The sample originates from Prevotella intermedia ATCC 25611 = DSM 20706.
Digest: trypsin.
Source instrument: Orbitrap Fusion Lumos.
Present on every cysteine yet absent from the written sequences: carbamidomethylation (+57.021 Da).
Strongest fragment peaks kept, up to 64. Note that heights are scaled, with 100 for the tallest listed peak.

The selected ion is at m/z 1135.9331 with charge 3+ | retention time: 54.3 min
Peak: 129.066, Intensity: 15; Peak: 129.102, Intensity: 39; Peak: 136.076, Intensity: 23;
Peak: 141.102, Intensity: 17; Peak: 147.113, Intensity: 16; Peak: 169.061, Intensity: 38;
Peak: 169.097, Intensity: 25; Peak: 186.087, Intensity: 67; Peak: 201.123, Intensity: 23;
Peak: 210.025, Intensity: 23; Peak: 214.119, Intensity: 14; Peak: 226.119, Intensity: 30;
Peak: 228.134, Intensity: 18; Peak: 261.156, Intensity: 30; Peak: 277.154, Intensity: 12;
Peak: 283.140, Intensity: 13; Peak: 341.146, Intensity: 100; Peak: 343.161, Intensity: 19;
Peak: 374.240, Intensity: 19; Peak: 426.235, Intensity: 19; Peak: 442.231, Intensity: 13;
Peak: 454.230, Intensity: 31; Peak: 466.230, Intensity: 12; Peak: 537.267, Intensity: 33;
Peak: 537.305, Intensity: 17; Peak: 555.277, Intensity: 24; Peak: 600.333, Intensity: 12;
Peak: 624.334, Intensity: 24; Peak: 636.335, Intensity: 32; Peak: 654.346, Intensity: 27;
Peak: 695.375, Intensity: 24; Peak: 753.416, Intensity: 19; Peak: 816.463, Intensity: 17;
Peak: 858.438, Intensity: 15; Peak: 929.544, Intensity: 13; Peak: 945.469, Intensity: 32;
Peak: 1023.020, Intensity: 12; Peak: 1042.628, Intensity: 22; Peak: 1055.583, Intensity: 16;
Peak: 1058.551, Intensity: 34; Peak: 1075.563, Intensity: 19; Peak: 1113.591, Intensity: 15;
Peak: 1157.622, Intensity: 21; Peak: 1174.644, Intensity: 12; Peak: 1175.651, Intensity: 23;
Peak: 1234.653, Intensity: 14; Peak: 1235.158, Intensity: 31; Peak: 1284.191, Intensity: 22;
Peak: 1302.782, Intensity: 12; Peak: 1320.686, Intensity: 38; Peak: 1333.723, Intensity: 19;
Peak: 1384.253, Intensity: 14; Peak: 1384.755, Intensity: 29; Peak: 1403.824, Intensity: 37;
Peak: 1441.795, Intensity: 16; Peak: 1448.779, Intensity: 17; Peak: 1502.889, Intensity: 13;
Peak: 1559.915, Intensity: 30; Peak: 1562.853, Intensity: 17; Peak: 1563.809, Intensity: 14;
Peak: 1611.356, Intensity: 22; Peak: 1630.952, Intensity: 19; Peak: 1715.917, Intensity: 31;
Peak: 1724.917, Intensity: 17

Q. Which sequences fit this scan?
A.
#1 GQPAGDLTVVTAADGKTVYLKYVLSYASYINK (confidence 0.99)

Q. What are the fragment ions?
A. y1-H2O (129.10), imm(Y) (136.08), y1 (147.11), b2-NH3 (169.06), b2 (186.09), internal PAG (226.12), y2 (261.16), b3 (283.14), internal PAGD (341.15), y3 (374.24), internal PAGDL (454.23), y4 (537.31), internal PAGDLT (555.28), y5 (624.33), y6 (695.38), y7 (858.44), y8 (945.47), y18^2 (1055.58), y9 (1058.55), y10 (1157.62), y22^2 (1234.65), y22^2 13C (1235.16), y23^2 (1284.19), y11 (1320.69), y24^2 (1333.72), y25^2 (1384.25), y25^2 13C (1384.76), y12 (1448.78), y14 (1724.92)

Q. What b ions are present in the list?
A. b2 and b3.

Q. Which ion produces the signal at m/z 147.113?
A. For m/z 147.113, the assignment is y1: the last residue (K), charge 1+.

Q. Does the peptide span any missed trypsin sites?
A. n = 2; after K16 and K21.